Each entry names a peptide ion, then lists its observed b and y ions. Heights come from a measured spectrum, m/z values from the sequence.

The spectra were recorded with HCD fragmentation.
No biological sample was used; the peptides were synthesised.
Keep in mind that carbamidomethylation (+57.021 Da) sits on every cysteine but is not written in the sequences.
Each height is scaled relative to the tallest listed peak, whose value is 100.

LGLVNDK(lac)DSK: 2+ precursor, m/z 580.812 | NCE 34
147.113 61 y1
171.113 12 b2
234.145 100 y2
284.197 11 b3
349.172 2 y3
549.288 7 y4
664.315 5 y5
778.358 24 y6
877.426 21 y7
927.478 21 b8
990.510 4 y8
1014.510 5 b9
1047.532 13 y9

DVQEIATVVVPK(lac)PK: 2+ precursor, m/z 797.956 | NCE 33
147.113 4 y1
215.103 15 b2
244.166 23 y2
343.161 28 b3
444.282 5 y3
470.297 3 y8++
472.204 53 b4
541.334 100 y4
585.288 11 b5
640.403 24 y5
656.325 4 b6
739.471 31 y6
757.373 3 b7
838.540 14 y7
856.441 1 b8
939.587 28 y8
955.509 1 b9
1010.624 44 y9
1123.708 15 y10
1252.751 8 y11

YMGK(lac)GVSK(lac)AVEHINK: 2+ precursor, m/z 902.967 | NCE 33
147.113 28 y1
261.156 42 y2
295.111 27 b2
352.133 8 b3
374.240 14 y3
511.299 52 y4
549.301 3 y9++
552.249 11 b4
609.270 6 b5
627.346 7 y11++
640.341 32 y5
708.339 6 b6
727.404 6 y12++
739.410 26 y6
755.915 14 y13++
810.447 39 y7
821.435 8 y14++
1010.563 23 y8
1066.524 3 b9
1097.595 100 y9
1196.663 23 y10
1253.685 95 y11
1431.694 8 b12
1453.801 7 y12
1510.822 39 y13

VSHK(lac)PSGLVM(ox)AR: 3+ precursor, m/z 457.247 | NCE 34
175.119 87 y1
187.108 8 b2
197.099 5 y3++
246.156 42 y2
246.634 14 y4++
303.176 7 y5++
311.171 15 b5++
324.167 27 b3
331.686 5 y6++
354.687 4 b6++
383.198 4 b7++
393.191 91 y3
439.740 3 b8++
492.260 100 y4
524.283 80 b4
605.344 17 y5
635.832 5 y11++
662.365 30 y6
749.397 22 y7
765.389 32 b7
846.450 22 y8
878.473 19 b8
1046.566 5 y9

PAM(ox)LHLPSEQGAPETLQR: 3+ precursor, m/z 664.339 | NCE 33
169.097 4 b2
175.119 8 y1
303.178 3 y2
316.133 9 b3
340.183 4 b6++
372.206 28 y6++
388.710 3 b7++
416.262 3 y3
429.217 3 b4
432.226 3 b8++
496.747 6 b9++
517.309 19 y4
560.776 11 b10++
564.786 61 y10++
566.276 16 b5
589.287 12 b11++
624.806 2 b12++
646.352 14 y5
656.828 3 y12++
679.360 30 b6
743.405 100 y6
776.412 2 b7
814.442 8 y7
863.444 2 b8
871.463 36 y8
992.487 6 b9
999.522 8 y9
1128.564 7 y10
1177.567 3 b11
1215.596 6 y11
1248.604 4 b12
1312.649 5 y12